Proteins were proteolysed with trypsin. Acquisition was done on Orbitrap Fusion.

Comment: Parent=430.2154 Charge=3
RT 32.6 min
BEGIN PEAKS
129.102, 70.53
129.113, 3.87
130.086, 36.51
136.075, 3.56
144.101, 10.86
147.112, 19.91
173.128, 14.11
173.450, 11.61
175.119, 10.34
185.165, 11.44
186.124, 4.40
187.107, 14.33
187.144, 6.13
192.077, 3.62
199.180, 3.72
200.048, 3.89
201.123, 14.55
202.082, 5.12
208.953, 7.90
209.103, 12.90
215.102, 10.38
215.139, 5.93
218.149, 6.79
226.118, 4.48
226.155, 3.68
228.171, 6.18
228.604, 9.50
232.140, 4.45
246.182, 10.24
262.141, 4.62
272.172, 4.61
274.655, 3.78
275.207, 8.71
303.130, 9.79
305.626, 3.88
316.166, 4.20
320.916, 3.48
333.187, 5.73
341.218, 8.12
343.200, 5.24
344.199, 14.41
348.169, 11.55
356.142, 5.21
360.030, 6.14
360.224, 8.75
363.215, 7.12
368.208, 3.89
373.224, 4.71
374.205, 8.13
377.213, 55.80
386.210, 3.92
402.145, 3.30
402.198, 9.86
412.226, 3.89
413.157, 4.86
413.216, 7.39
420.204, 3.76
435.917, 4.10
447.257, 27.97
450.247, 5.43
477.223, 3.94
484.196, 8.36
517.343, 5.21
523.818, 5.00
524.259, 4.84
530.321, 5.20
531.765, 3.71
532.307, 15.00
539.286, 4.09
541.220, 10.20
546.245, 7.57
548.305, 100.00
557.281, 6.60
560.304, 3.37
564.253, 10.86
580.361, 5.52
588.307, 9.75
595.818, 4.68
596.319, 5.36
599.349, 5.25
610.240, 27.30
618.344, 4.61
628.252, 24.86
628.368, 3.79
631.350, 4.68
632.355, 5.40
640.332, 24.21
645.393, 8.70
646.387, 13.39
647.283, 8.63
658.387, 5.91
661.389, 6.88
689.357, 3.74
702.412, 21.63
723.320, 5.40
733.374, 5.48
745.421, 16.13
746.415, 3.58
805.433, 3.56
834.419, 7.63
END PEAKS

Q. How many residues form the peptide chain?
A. It contains 13 residues.

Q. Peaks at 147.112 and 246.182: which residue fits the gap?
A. Delta = 99.070; match: valine (V) (residue mass 99.068).

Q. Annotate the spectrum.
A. 147.112 [y1 +K], 246.182 [y2 +V], 360.224 [y3 +N], 447.257 [y4 +S], 548.305 [y5 +T], 274.655 [y5^2+], 661.389 [y6 +I], 805.433 [y8 +GS], 209.103 [b2 +AH], 356.142 [b3 +M[Oxidation]], 413.157 [b4 +G], 484.196 [b5 +A], 541.220 [b6 +G], 628.252 [b7 +S], 129.102 [y1-18], 130.086 [y1-17], 228.171 [y2-18], 343.200 [y3-17], 531.765 [y11-18^2+], 477.223 [b6-64], 564.253 [b7-64], 610.240 [b7-18], 305.626 [b7-18^2+], 723.320 [b8-18], 303.130 [internal TSN], 402.198 [internal TSNV]

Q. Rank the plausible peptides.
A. AHM[Oxidation]GAGSITSNVK (0.99)

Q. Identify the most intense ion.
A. The peak at m/z 548.305 is y5: the last 5 residues (TSNVK), charge 1+.

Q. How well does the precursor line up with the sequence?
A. The theoretical m/z is 430.2153, which gives an error of +0.2 ppm.